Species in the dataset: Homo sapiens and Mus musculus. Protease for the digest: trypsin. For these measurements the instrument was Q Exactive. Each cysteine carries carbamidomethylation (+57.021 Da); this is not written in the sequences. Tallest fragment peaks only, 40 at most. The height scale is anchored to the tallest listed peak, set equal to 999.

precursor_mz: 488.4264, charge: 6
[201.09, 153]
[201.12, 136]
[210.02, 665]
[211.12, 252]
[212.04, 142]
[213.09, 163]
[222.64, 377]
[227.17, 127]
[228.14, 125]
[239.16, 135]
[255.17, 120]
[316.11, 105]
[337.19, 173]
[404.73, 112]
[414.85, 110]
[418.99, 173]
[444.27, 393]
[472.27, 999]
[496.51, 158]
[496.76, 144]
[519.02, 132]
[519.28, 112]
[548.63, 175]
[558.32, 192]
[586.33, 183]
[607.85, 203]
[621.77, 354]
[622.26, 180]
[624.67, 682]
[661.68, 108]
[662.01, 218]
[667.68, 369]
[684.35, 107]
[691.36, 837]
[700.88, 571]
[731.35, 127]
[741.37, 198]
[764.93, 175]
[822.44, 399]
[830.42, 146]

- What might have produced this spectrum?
  ARPFPDGLAEDIDKGEVSARQELKQR (99%)

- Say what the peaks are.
  int AE = 201.09, b2-NH3 = 211.12, int PD = 213.09, b2 = 228.14, int AED = 316.11, a4 = 444.27, b4 = 472.27, y14(3+) = 548.63, y9(2+) = 558.32, y15(3+) = 586.33, y10(2+) = 607.85, y16(3+) = 624.67, y17(3+) = 667.68, b6 = 684.35, y18(3+) = 691.36, y12(2+) = 700.88, b7 = 741.37, y13(2+) = 764.93, y14(2+) = 822.44

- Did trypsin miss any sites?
  The enzyme failed to cut after K14, R20 and K24, giving a count of 3.